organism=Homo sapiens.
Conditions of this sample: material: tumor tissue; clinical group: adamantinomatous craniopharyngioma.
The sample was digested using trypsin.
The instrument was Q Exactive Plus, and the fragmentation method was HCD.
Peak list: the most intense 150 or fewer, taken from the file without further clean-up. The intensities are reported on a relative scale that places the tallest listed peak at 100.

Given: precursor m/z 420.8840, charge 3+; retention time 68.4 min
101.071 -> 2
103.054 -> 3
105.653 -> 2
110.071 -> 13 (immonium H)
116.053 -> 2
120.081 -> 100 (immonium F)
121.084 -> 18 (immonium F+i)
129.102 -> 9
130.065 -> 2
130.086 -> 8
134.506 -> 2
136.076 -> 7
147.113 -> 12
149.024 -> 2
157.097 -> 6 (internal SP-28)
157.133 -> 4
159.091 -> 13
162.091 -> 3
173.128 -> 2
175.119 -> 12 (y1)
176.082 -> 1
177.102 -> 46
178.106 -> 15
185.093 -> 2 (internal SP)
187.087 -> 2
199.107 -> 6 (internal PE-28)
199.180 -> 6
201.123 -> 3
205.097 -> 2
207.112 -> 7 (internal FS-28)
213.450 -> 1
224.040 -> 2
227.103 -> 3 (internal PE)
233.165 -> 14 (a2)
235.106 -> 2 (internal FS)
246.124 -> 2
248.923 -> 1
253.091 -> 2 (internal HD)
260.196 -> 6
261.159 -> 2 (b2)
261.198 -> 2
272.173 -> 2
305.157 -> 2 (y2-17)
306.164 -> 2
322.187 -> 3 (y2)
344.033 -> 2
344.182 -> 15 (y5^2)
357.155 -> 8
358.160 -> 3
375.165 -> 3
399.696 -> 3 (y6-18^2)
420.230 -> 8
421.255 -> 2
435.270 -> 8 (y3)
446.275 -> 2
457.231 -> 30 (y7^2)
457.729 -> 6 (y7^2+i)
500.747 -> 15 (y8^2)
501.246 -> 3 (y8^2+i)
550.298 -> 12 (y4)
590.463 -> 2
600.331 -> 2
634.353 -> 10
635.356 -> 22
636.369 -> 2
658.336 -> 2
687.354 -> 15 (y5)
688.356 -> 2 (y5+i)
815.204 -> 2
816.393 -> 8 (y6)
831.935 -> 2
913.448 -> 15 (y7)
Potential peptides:
  IFSPEHDIFR	firm, 99%
PTMs: none
Precursor error: +0.2 ppm
Matched intensity: 58%
Bonds covered: 8 of 9
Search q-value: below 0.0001